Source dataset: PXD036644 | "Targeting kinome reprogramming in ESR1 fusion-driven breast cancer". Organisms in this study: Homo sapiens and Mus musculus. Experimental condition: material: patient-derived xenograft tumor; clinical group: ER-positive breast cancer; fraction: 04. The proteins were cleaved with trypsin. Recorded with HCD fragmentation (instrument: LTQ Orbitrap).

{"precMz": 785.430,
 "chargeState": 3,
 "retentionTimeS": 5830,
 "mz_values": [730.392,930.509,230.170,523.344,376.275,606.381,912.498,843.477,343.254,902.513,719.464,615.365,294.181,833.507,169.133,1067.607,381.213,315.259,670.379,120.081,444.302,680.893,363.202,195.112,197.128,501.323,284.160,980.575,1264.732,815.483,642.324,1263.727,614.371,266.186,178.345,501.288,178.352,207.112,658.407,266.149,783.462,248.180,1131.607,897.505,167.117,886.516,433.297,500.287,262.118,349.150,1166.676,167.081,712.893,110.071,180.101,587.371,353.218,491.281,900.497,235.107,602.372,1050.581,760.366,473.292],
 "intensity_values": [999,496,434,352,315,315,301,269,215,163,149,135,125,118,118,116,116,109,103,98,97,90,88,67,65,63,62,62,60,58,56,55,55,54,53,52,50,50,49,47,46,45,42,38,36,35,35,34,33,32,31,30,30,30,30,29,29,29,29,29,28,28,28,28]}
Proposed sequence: (tmt)-ITGNDLSPPVSFNLM(ox)FK(tmt) - 0.99
Modified residues: a TMT 6/10/11-plex tag on the N-terminus, oxidation on M15 and a TMT 6/10/11-plex tag on K17 | Chemical formula: C102[13C]8H174N22[15N]2O30S | Monoisotopic mass: 2353.2757 Da | Bonds covered: 13 of 16 | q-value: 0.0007 | Observed mass: 2353.268 Da | Order not shown by the fragments: P8-V10, S11-F12
Assignments: 376.275 = y(1), 523.344 = y(2), 670.379 = y(3), 783.462 = y(4), 897.505 = y(5), 1131.607 = y(7), 712.893 = y(10)(2+), 343.254 = b(1), 444.302 = b(2), 501.323 = b(3), 615.365 = b(4), 730.392 = b(5), 843.477 = b(6), 930.509 = b(7), 606.381 = y(3)-CH4SO, 719.464 = y(4)-CH4SO, 833.507 = y(5)-CH4SO, 980.575 = y(6)-CH4SO, 1067.607 = y(7)-CH4SO, 1166.676 = y(8)-CH4SO, 1263.727 = y(9)-CH4SO, 680.893 = y(10)-CH4SO(2+), 912.498 = b(7)-H2O, 315.259 = a(1), 587.371 = a(4), 815.483 = a(6), 902.513 = a(7), 167.117 = internal-PP-CO, 169.133 = internal-PV-CO, 195.112 = internal-PP, 197.128 = internal-PV, 207.112 = internal-SF-CO, 235.107 = internal-SF, 262.118 = internal-FN, 266.149 = internal-PVS-H2O, 284.160 = internal-PVS, 294.181 = internal-PPV, 349.150 = internal-SFN, 381.213 = internal-SPPV, 642.324 = internal-PPVSFN, 120.081 = Imm-F, 230.170 = cleaved tag, 1264.732 = y(9)-CH4SO 13C